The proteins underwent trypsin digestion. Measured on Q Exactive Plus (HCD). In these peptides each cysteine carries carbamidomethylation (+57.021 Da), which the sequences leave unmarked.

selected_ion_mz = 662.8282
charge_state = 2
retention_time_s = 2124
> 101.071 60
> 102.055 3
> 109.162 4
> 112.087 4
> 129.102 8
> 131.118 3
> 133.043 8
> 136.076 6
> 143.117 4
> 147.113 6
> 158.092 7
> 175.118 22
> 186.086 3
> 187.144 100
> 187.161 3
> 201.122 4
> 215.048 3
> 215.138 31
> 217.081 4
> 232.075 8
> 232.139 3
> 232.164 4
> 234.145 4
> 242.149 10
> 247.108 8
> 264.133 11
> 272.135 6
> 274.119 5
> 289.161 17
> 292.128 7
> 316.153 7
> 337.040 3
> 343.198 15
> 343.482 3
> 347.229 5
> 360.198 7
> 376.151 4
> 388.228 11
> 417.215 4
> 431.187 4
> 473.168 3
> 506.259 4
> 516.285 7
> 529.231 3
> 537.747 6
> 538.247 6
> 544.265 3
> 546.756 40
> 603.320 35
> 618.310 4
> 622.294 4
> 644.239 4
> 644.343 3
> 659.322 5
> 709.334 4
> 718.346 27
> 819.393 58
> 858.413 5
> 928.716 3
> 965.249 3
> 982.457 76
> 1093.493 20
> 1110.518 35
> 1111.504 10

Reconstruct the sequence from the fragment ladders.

Given a precursor m/z of 662.8282 and a charge of 2+, the neutral mass equals 1323.642 Da.

y fragments, read from the C-terminus, starting with one water and one proton (19.018):
y1 175.118: +156.100 = R
y2 289.161: +114.043 = N
y3 388.228: +99.067 = V
y4 516.285: +128.057 = Q
y5 603.320: +87.035 = S
y6 718.346: +115.026 = D
y7 819.393: +101.047 = T
y8 982.457: +163.064 = Y
y9 1110.518: +128.061 = Q
Remainder from the last y ion to MH+: 214.13 = tentatively L/I + T, order unknown

From the N-terminus, the b series, with one proton (1.007) as its origin:
b2 215.138: +214.131 = tentatively L/I + T, order unknown
b3 343.198: +128.060 = Q
b4 506.259: +163.061 = Y

These singly charged ions give only part of the sequence: (214.131 Da)QYTDSQVNR.

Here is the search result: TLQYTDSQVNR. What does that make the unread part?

TL weighs 214.132, for the gap of 214.131.
Whole peptide: calculated 1323.642 Da, measured 1323.642.

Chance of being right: 0.99
Matched peaks:
a2	187.14
y8	982.46
imm(Q)	101.07
y7	819.39
y9-H2O++	546.76
y5	603.32
y9	1110.52
b2	215.14
y6	718.35
y1	175.12
y9-NH3	1093.49
y2	289.16
b3	343.20
y3	388.23
internal-QY-CO	264.13
internal-LQ	242.15
y1-NH3	158.09
internal-QY	292.13
y4	516.29
imm(Y)	136.08
y2-NH3	272.14
internal-TD	217.08
b4	506.26
imm(R-NH3)	112.09